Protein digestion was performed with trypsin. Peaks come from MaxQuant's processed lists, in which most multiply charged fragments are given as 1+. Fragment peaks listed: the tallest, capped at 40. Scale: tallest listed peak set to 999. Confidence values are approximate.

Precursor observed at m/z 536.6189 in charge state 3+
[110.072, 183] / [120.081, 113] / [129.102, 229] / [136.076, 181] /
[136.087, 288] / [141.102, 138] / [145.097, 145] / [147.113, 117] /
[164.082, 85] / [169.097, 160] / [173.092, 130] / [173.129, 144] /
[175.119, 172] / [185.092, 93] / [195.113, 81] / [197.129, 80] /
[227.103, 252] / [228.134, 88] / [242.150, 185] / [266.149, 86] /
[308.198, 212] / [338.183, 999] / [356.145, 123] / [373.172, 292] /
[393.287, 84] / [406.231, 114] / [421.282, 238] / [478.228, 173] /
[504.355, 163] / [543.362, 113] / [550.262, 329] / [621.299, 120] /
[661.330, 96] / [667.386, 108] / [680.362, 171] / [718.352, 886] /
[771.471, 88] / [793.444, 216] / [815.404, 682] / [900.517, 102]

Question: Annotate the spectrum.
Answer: y1 (175.119) | y2 (338.183) | y4 (550.262) | y5 (621.299) | y6 (718.352) | y7 (815.404) | b3 (373.172) | b6 (680.362) | b7 (793.444) | b3-NH3 (356.145) | b4-NH3²⁺ (227.103) | internal PA-CO (141.102) | internal PA (169.097) | internal PP (195.113) | internal PPA (266.149) | internal PPL (308.198) | internal PPLL (421.282) | internal PPAPD (478.228) | imm Y (136.076)

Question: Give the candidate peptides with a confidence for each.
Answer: DEKPPLLPPAPDYR (confident, 99%)

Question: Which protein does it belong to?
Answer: Dystroglycan 1 (LOC118265744, A0A9R0DNI7, Spodoptera frugiperda), residues 1186 to 1199 (not unique: other genes encoding it, 1).

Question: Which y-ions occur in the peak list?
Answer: y1, y2, y4, y5, y6 and y7.

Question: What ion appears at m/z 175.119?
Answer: The ion y1 gives the peak at m/z 175.119; it corresponds to the last residue (R), charge 1+.